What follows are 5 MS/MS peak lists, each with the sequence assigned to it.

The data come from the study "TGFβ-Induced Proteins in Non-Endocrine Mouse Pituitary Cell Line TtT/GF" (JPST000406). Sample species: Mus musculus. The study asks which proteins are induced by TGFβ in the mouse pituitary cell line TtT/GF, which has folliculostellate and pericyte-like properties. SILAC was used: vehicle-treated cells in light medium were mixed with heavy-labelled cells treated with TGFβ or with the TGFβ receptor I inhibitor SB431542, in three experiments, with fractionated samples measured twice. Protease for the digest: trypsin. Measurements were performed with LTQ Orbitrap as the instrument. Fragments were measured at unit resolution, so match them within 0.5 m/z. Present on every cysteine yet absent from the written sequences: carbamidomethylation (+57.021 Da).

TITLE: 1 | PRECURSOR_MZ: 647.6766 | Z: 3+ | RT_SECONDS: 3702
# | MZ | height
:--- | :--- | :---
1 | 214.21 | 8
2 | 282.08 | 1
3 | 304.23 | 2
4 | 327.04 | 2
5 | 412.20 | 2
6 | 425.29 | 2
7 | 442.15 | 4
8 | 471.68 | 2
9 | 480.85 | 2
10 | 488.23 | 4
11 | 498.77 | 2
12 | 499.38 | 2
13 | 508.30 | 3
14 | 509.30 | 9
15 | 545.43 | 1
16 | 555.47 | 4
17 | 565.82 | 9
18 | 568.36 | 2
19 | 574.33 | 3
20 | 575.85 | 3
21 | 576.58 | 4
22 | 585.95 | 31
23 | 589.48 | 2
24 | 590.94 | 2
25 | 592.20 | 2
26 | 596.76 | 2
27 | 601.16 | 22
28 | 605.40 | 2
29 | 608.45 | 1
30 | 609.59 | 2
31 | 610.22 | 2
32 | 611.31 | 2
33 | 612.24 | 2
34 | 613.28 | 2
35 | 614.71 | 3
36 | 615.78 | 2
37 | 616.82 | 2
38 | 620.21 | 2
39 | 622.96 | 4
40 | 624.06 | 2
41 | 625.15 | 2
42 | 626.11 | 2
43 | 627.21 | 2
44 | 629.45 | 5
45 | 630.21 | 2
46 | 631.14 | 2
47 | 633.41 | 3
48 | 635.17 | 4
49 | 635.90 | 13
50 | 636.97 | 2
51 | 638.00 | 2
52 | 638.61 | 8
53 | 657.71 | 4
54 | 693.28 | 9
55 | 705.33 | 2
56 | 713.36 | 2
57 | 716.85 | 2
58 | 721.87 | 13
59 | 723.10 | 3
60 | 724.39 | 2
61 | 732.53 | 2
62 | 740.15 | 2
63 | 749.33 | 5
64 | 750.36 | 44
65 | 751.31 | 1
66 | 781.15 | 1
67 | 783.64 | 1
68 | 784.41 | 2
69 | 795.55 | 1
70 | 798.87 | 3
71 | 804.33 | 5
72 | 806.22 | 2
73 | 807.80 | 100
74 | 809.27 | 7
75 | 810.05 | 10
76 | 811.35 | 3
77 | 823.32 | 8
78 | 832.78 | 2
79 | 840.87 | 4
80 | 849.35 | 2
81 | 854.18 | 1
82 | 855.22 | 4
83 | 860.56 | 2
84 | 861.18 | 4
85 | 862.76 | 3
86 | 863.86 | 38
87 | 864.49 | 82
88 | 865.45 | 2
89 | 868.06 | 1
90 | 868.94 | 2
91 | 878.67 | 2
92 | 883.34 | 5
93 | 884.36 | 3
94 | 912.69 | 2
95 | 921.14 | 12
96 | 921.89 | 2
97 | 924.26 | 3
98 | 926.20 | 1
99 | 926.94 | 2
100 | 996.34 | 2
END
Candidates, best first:
1. VNIDGGAIALGHPLGASGCR[Label:13C(6)], high
Assigned peaks: 214.21 b2 | 442.15 b4 | 509.30 y10++ | 565.82 y11++ | 601.16 y12++ | 613.28 y6 | 627.21 b7 | 693.28 y14++ or b15++ | 721.87 y15++ | 750.36 y16++ | 807.80 y17++ | 811.35 b9 | 823.32 y8 | 864.49 y18++

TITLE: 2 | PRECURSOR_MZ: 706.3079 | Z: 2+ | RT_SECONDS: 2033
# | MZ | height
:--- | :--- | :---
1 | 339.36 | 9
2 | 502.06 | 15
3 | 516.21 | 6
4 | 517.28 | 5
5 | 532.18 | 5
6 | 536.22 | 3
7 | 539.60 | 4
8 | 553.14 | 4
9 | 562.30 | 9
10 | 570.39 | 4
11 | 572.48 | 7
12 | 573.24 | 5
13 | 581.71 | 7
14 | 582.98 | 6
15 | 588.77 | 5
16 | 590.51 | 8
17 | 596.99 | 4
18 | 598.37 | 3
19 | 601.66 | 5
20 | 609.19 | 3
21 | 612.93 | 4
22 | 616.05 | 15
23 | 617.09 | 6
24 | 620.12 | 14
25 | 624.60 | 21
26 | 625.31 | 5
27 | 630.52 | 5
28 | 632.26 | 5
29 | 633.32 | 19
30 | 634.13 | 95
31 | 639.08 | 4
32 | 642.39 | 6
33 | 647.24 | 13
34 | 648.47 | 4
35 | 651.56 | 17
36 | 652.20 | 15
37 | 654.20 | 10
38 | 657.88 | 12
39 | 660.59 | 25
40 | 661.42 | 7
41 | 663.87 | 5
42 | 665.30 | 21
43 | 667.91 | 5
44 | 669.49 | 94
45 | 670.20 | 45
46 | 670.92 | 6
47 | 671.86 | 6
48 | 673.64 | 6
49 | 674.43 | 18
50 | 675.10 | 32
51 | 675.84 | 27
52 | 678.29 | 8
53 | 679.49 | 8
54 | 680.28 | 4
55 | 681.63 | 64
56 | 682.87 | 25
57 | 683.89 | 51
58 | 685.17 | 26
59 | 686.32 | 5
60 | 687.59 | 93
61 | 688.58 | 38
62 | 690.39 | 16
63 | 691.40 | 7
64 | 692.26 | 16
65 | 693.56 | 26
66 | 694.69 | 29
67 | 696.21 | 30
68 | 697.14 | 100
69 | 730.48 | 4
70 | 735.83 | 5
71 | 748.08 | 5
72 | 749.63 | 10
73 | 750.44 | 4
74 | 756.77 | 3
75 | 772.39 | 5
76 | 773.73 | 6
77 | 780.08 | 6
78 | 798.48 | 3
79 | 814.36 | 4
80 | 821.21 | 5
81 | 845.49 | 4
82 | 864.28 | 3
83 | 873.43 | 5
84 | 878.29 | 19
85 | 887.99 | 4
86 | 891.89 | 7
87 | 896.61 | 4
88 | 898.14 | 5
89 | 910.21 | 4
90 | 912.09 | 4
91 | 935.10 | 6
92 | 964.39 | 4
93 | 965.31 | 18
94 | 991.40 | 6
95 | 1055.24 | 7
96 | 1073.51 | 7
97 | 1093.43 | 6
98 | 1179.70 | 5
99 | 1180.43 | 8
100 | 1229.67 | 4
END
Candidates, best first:
1. CASQSGM[Oxidation]TAYGTR[Label:13C(6)], fairly high
Assigned peaks: 339.36 y3 | 502.06 y4 | 516.21 b5-H2O | 674.43 y6 | 697.14 precursor-H2O++ | 878.29 y8 | 910.21 b9 | 965.31 y9 | 1055.24 b10-H2O | 1093.43 y10 | 1180.43 y11

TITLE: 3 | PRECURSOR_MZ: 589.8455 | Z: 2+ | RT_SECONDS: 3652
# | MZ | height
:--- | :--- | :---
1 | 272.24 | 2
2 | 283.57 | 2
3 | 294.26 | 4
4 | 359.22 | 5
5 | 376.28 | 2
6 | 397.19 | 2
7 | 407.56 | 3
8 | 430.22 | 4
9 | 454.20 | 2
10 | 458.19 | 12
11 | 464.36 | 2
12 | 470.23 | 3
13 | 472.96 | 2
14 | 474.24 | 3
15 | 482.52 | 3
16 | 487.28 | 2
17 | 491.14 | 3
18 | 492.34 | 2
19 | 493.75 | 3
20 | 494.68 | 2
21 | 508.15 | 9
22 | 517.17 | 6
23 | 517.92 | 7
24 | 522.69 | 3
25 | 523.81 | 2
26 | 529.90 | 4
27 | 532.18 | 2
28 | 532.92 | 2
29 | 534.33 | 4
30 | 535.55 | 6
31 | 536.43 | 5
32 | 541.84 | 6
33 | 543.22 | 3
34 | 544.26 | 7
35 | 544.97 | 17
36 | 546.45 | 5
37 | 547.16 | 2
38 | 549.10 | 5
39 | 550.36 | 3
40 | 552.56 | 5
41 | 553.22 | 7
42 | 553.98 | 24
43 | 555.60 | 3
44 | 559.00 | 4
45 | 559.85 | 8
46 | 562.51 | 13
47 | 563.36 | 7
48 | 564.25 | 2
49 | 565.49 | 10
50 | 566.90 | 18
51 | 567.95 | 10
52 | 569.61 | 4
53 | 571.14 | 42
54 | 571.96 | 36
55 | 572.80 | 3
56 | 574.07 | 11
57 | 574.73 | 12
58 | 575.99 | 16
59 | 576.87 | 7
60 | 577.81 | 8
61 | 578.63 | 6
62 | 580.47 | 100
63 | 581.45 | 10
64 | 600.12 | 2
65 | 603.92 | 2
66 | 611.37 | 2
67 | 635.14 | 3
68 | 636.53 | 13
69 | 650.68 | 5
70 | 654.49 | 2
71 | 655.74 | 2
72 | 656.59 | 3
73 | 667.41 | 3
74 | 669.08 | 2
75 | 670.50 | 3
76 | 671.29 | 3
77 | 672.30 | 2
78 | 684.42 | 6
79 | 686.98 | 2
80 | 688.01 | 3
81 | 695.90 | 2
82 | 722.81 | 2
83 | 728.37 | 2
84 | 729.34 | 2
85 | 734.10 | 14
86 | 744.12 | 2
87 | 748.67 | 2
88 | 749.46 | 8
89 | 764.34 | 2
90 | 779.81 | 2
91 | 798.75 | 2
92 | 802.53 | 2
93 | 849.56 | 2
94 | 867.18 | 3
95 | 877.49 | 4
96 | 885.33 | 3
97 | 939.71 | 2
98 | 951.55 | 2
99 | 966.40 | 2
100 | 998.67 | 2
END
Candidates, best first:
1. ATEQLQTILR[Label:13C(6)], high
Assigned peaks: 294.26 y2 | 430.22 b4 | 508.15 y4 | 543.22 b5 | 580.47 precursor-H2O++ | 636.53 y5 | 749.46 y6 | 877.49 y7 | 885.33 b8

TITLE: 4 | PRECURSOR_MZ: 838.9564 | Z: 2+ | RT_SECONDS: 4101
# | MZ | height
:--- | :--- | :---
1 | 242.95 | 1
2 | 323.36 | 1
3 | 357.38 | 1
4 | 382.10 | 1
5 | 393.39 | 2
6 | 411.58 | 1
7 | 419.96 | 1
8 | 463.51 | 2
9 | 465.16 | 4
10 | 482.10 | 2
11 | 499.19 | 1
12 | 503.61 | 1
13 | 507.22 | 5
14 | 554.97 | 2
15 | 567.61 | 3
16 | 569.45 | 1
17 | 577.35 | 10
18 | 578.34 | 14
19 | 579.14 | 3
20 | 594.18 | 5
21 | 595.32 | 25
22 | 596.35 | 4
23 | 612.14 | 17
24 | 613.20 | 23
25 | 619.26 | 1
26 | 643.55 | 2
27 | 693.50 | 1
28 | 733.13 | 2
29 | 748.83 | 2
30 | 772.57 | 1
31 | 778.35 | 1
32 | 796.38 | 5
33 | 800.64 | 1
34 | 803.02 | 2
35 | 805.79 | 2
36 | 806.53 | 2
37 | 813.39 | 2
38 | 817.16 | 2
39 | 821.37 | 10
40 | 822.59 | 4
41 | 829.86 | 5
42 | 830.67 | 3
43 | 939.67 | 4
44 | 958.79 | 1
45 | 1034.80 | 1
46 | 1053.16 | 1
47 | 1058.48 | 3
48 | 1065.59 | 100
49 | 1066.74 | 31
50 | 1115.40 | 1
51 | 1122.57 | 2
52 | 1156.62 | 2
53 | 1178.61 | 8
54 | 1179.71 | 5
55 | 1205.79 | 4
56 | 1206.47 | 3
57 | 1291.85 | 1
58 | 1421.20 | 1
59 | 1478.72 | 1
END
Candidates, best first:
1. AANNGALPPDLSYIVR[Label:13C(6)], fairly high
Assigned peaks: 393.39 y3 | 482.10 b6-NH3 | 594.18 b7-H2O | 595.32 b7-NH3 | 596.35 b7-NH3 isotope | 612.14 b7 | 829.86 precursor-H2O++ | 1065.59 y9 | 1066.74 y9 isotope | 1178.61 y10 | 1179.71 y10 isotope

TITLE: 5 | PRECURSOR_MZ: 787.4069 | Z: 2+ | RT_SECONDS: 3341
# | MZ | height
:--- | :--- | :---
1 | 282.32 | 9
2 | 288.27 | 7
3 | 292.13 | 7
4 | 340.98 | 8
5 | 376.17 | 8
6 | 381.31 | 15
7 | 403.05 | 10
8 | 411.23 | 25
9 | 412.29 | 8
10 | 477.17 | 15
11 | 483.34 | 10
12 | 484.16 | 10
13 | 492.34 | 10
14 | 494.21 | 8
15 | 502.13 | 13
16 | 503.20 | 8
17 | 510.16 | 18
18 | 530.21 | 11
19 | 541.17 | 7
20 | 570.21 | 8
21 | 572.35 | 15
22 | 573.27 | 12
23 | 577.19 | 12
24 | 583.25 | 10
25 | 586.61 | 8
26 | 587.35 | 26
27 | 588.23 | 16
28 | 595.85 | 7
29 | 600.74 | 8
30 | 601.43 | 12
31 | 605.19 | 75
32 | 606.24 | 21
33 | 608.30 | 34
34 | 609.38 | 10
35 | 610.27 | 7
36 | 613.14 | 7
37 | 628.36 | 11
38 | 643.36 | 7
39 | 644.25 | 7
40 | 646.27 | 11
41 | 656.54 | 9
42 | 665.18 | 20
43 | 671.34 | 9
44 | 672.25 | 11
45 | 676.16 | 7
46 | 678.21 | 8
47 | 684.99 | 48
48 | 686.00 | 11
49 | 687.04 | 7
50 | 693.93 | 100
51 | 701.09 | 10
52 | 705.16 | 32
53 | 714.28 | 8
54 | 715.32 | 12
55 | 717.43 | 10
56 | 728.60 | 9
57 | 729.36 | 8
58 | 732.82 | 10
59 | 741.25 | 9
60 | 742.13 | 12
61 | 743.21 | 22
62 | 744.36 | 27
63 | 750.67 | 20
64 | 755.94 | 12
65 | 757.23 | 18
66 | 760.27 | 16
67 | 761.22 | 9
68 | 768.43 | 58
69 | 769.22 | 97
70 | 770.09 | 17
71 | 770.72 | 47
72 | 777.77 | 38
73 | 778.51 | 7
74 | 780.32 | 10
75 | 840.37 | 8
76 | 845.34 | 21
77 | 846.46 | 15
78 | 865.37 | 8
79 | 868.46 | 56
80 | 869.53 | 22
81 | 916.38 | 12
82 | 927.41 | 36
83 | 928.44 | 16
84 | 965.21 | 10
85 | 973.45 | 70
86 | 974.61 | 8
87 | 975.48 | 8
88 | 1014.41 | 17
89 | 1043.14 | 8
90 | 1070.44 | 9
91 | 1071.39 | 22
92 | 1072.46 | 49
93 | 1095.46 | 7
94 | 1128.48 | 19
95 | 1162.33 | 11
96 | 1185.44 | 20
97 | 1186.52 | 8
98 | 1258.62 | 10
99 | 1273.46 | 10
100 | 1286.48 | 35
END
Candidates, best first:
1. MVGDVVGAQAYASTAK[Label:13C(6)], high
Assigned peaks: 288.27 b3 | 403.05 b4 | 483.34 y5 | 502.13 b5 | 583.25 b6-H2O | 646.27 y6 | 672.25 y14++ | 717.43 y7 | 778.51 precursor-H2O++ | 840.37 b9-NH3 | 845.34 y8 | 916.38 y9 | 973.45 y10 | 974.61 y10 isotope | 1072.46 y11 | 1162.33 b12 | 1286.48 y13